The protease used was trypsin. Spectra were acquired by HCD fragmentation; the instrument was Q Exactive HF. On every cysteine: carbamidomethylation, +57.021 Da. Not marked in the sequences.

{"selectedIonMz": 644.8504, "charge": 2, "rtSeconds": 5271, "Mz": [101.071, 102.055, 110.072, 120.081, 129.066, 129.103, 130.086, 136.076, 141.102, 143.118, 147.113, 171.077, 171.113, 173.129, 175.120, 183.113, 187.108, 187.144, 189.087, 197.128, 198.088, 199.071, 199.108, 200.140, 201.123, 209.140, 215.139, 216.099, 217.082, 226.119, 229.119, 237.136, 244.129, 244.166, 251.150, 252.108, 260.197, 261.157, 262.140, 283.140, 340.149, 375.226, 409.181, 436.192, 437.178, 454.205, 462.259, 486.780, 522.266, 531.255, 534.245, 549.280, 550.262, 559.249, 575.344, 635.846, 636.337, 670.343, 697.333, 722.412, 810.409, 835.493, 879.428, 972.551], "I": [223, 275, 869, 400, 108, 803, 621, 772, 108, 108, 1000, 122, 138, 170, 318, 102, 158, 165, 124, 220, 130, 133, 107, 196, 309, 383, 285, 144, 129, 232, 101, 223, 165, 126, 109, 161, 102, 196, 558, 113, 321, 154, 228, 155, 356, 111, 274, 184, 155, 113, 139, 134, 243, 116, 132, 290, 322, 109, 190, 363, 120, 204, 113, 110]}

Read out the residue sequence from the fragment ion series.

At charge 2+, a precursor m/z of 644.8504 gives a neutral mass of 1287.686 Da.

Reading the y ions from the C-terminus, with water plus a proton (19.018) as the start:
y1 147.113: +128.095 = K
y2 262.140: +115.027 = D
y3 375.226: +113.086 = L/I
y4 462.259: +87.033 = S
y5 575.344: +113.085 = L/I
y6 722.412: +147.068 = F
y7 835.493: +113.081 = L/I
y8 972.551: +137.058 = H
Between the last y ion and the whole peptide (MH+): 316.14 = a gap that fits C(+57.02) + R (order open)

Start at 1.007 (a proton) and follow the b series from the N-terminus:
b2 216.099: +215.092 = a gap that fits N + T, or Q + S (order open)
b4 454.205: +238.106 = a gap that fits H + T (order open)

The complement of y 972.551 lies 101.05 from b 216.099: T

Combined: {215.092}THLFLSLDK. These steps give only the mass of each gap. Read L as L or I.

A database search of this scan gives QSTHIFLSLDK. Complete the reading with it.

215.092 Da is QS, whose residues add up to 215.091.
Calculated mass 1287.682 Da; observed 1287.686 Da.

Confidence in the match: firm, 99%
Ion assignments: y1 (147.113), imm(H) (110.072), y1-H2O (129.103), y1-NH3 (130.086), y2 (262.140), imm(F) (120.081), y6 (722.412), b4-NH3 (437.178), precursor-NH3²⁺ (636.337), int(LS) (201.123), precursor-H2O²⁺ (635.846), y4 (462.259), b5-NH3 (550.262), a1 (101.071), y7 (835.493), b6-NH3 (697.333), y8²⁺ (486.780), int(LS-CO) (173.129), y2-H2O (244.129), b4-H2O (436.192), y3 (375.226), b2 (216.099), b5-H2O (549.280), b2-NH3 (199.071), y5 (575.344), b2-H2O (198.088), int(ST) (189.087), int(ST-H2O) (171.077), b7-NH3 (810.409), b4 (454.205), y8 (972.551), int(HI) (251.150), int(LS-H2O) (183.113), int(LD) (229.119)